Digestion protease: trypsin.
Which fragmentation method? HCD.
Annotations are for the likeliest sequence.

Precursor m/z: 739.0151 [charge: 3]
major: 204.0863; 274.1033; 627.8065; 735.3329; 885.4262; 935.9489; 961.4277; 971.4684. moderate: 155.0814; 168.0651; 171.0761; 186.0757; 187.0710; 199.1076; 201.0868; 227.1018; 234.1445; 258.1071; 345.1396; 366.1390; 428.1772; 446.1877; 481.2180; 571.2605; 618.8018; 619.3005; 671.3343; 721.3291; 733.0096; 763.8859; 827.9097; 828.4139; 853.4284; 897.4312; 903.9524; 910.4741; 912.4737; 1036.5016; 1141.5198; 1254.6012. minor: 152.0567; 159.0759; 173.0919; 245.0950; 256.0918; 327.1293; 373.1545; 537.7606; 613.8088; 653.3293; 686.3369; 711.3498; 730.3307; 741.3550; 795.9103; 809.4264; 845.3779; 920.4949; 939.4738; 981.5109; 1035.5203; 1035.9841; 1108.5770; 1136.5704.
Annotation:
234.1445	y2+ +SK
735.3329	y6+
961.4277	y8+ +PE
481.2180	y8++
537.7606	y9++ +L
763.8859	y13++
827.9097	y15++ +GA
885.4262	y16++ +D
935.9489	y17++ +T
971.4684	y18++ +A
1035.9841	y19++ +E
274.1033	b3+ +SGE
345.1396	b4+ +A
446.1877	b5+ +T
845.3779	b9+
1141.5198	b12+ +PQA
571.2605	b12++
1254.6012	b13+ +L
627.8065	b13++
173.0919	y3-H2O++
671.3343	y6-CH4SO+
897.4312	y8-CH4SO+
795.9103	y15-CH4SO++
853.4284	y16-CH4SO++
903.9524	y17-CH4SO++
939.4738	y18-CH4SO++
256.0918	b3-H2O+
327.1293	b4-H2O+
428.1772	b5-H2O+
618.8018	b13-H2O++
733.0096	parent-H2O+++
159.0759	internal GE-CO
187.0710	internal GE
199.1076	internal PE-CO
201.0868	internal EA
227.1018	internal PE
245.0950	internal PM(+15.99)
258.1071	internal QE
373.1545	internal PM(+15.99)Q
619.3005	b13-H2O++ isotope
828.4139	y15++ isotope
Top candidate: SGEATDGARPQALPEPM(+15.99)QESK [very strong]
Modifications: oxidation on M17
Theoretical neutral mass: 2214.0223 Da
Precursor mass error: +0.5 ppm
Explained intensity: 79%
Bonds covered: 11 of 20
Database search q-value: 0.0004